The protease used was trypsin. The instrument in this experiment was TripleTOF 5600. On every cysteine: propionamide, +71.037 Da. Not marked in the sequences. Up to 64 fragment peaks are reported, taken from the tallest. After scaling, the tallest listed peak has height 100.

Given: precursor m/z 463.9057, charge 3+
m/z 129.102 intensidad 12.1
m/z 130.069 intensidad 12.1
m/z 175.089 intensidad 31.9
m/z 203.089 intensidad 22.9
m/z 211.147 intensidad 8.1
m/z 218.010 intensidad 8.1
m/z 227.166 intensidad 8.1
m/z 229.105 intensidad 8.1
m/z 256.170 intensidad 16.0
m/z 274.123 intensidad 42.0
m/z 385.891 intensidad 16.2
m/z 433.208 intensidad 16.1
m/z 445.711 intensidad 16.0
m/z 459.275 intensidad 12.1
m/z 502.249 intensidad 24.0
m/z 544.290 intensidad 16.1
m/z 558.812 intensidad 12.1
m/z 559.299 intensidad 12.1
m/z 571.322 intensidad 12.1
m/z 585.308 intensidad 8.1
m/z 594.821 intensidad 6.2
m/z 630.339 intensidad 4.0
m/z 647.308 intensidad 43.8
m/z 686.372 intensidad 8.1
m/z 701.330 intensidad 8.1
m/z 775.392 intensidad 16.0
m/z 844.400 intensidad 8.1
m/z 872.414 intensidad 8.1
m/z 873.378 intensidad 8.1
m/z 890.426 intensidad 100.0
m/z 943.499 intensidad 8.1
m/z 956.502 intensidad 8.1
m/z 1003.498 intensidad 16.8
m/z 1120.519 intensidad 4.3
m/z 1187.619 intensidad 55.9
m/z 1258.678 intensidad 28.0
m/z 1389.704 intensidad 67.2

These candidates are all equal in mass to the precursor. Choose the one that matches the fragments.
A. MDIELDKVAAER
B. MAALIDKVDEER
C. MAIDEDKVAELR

B

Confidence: 0.99
Fragment matches: a2 = 175.089, b2 = 203.089, b3 = 274.123, y3 = 433.208, y7 2+ = 445.711, y8 2+ = 502.249, y10-H2O 2+ = 585.308, y5 = 647.308, y6 = 775.392, y7-H2O = 872.414, y7-NH3 = 873.378, y7 = 890.426, y8 = 1003.498, y10 = 1187.619, y11 = 1258.678, prec = 1389.704